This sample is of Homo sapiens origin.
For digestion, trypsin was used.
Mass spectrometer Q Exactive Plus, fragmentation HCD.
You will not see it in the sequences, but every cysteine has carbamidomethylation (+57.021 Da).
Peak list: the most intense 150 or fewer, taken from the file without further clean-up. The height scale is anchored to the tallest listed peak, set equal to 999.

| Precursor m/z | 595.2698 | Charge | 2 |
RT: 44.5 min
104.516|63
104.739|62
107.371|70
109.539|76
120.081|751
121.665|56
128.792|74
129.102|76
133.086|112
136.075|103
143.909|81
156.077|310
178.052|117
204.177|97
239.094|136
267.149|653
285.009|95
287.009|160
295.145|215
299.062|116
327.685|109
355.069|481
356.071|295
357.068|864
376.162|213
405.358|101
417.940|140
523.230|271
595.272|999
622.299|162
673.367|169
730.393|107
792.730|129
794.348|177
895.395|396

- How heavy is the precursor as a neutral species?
  Take the m/z, subtract 1.00728, multiply what remains by 2, and you get 1188.525 Da.

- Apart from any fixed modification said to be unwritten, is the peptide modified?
  Nope.

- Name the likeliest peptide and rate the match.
  FFTGDVFGYH (confidence 99%)

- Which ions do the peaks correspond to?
  m/z 595.272: parent++
m/z 120.081: immonium F
m/z 267.149: a2
m/z 895.395: y8
m/z 156.077: y1
m/z 523.230: y4
m/z 295.145: b2
m/z 376.162: y3
m/z 794.348: y7
m/z 622.299: y5
m/z 136.075: immonium Y

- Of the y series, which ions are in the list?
  y1, y3, y4, y5, y7 and y8.

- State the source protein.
  SUMO-activating enzyme subunit 1 (SAE1, Q9UBE0), residues 153 to 162.

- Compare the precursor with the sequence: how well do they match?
  Since the calculated m/z is 595.2693, the error works out to +0.9 ppm.